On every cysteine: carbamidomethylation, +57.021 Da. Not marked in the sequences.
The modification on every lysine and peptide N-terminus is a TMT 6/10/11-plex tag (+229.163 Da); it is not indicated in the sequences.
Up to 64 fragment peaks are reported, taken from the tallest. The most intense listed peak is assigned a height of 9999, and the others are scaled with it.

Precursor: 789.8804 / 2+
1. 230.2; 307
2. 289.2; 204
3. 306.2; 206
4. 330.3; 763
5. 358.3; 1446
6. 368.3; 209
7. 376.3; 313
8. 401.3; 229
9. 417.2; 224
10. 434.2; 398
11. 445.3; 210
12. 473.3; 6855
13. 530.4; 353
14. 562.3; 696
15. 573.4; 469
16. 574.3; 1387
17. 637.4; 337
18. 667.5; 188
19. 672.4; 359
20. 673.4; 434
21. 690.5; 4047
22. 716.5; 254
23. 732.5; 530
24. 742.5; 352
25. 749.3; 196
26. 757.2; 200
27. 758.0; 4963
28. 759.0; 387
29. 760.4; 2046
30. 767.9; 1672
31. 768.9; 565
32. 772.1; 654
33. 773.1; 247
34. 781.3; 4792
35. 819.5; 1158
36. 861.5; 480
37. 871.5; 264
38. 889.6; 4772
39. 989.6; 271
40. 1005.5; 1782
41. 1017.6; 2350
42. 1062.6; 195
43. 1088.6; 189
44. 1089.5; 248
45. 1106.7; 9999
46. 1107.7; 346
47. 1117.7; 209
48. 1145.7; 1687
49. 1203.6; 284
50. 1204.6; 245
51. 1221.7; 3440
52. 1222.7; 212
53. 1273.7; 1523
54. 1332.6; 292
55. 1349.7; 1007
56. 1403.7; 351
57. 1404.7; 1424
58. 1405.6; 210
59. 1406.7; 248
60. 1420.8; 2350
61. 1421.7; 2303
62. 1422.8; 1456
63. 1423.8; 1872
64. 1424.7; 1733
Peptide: QDTWEQQQMR (0.99)
Modified residues: only the fixed ones | Monoisotopic mass: 1577.7459 Da | Precursor error: +0.2 ppm | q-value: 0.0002 | Protein: Intron Large complex component GCFC2 (GCFC2, P16383) | Residues: 223-232 | Measured neutral mass: 1577.746 Da | Residues the ladder does not order: none
Assignments: 289.2 -> y2-NH3, 306.2 -> y2, 330.3 -> a1, 358.3 -> b1, 401.3 -> y6-H2O++, 417.2 -> y3-NH3, 434.2 -> y3, 445.3 -> a2, 473.3 -> b2, 562.3 -> y4, 574.3 -> b3, 672.4 -> y5-H2O, 673.4 -> y5-NH3, 690.5 -> y5, 732.5 -> a4, 742.5 -> b4-H2O, 760.4 -> b4, 781.3 -> precursor-H2O++, 819.5 -> y6, 861.5 -> a5, 871.5 -> b5-H2O, 889.6 -> b5, 989.6 -> a6, 1005.5 -> y7, 1017.6 -> b6, 1088.6 -> y8-H2O, 1089.5 -> y8-NH3, 1106.7 -> y8, 1107.7 -> y8 isotope, 1117.7 -> a7, 1145.7 -> b7, 1203.6 -> y9-H2O, 1221.7 -> y9, 1222.7 -> y9 isotope, 1273.7 -> b8, 1404.7 -> b9, 1405.6 -> b9 isotope

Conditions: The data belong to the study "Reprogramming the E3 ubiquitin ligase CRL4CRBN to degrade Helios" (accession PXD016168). Source species: Homo sapiens. Recorded for this sample: run type: fraction series; strain: Jurkat; material: cells; health: T-cell acute lymphoblastic leukemia cell line; time: 4 hours; tmt channels: vehicle (DMSO) x3, ALV1 1 µM, ALV2 1 µM; fraction: 18. Proteolytic enzyme: trypsin. Mass spectrometer Orbitrap Fusion Lumos, fragmentation CID. Fragments were measured at unit resolution, so match them within 0.5 m/z.